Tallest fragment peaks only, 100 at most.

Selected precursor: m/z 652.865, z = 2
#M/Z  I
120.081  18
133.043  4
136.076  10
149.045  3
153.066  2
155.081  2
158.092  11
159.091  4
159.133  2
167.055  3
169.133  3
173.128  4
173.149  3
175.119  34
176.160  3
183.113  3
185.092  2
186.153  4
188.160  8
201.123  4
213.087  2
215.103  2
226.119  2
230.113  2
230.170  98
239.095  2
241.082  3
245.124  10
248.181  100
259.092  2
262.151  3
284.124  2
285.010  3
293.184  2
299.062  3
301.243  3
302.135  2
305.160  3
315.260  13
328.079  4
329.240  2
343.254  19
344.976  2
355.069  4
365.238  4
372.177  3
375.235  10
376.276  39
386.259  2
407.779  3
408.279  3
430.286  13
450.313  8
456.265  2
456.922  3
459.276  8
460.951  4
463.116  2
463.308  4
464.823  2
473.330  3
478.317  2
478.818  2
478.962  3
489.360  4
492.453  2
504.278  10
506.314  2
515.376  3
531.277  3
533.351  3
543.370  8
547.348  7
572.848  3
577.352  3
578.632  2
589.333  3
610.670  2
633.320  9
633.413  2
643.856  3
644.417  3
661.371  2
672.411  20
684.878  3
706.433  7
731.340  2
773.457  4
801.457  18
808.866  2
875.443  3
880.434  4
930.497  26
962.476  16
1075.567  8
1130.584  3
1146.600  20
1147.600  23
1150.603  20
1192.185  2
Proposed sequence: [TMT6plex]-LSLEEELSR
Assignment confidence: 0.99
Formula: C53[13C]4H98N13[15N]O20
Residues the ladder does not order: none
Peaks accounted for:
- 158.092: y1-NH3
- 175.119: y1
- 230.170: cleaved tag
- 245.124: y2-NH3
- 262.151: y2
- 315.260: a1
- 343.254: b1
- 372.177: LEE internal
- 375.235: y3
- 430.286: b2
- 504.278: y4
- 515.376: a3
- 543.370: b3
- 633.320: y5
- 643.856: precursor-H2O²⁺
- 644.417: a4
- 672.411: b4
- 773.457: a5
- 801.457: b5
- 875.443: y7
- 930.497: b6
- 962.476: y8

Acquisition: Origin (species): Homo sapiens. Experimental condition: material: lung tissue; clinical group: never-smoker lung adenocarcinoma without EGFR or ALK alteration; extract: tryptic peptides, high-pH reversed-phase fraction, global proteome; fraction: 4. Digestion of the proteins employed trypsin. Fragmentation by HCD; spectra measured on Q Exactive.